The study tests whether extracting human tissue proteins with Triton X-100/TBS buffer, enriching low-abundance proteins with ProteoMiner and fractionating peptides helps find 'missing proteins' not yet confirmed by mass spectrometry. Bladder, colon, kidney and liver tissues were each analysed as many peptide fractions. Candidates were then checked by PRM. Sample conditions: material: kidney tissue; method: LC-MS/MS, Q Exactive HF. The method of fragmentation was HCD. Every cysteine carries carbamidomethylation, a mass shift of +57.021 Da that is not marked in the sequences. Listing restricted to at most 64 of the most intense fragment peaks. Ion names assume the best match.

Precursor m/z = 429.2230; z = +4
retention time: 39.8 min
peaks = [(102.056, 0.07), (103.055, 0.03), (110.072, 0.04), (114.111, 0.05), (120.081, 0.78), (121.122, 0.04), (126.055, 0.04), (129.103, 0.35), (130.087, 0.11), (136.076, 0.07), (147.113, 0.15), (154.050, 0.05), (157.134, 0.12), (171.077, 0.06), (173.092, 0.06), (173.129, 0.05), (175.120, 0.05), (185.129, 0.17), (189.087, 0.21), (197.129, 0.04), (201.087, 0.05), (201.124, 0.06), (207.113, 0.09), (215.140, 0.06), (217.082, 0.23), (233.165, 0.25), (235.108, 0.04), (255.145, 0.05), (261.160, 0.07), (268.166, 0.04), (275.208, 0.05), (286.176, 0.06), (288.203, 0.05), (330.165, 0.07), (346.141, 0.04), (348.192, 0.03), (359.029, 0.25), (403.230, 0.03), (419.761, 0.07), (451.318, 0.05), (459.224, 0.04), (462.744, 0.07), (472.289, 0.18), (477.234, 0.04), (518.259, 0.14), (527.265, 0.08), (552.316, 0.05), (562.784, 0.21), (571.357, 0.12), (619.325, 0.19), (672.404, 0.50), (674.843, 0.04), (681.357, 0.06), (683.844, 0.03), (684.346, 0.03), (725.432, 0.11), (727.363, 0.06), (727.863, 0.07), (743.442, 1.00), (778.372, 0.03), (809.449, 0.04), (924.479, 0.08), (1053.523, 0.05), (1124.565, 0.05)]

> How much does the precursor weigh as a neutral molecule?
Take the m/z, subtract 1.00728, multiply what remains by 4, and you get 1712.863 Da.

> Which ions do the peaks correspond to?
immonium E (102.056); immonium F (120.081); y1-H2O (129.103); y1-NH3 (130.087); immonium Y (136.076); y1 (147.113); a2 (233.165); b2 (261.160); y2 (275.208); internal SEL (330.165); b3 (348.192); b4-H2O (459.224); y7 2+ (462.744); b4 (477.234); y8-H2O 2+ (518.259); y8 2+ (527.265); y4 (552.316); y9 2+ (562.784); y10 2+ (619.325); y11-H2O 2+ (674.843); y5 (681.357); y11 2+ (683.844); y11 2+ M+1 (684.346); y12 2+ (727.363); y12 2+ M+1 (727.863); y6 (809.449); y7 (924.479); y8 (1053.523); y9 (1124.565)

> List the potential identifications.
LFSELAEDKENYKK
Estimated confidence: 0.99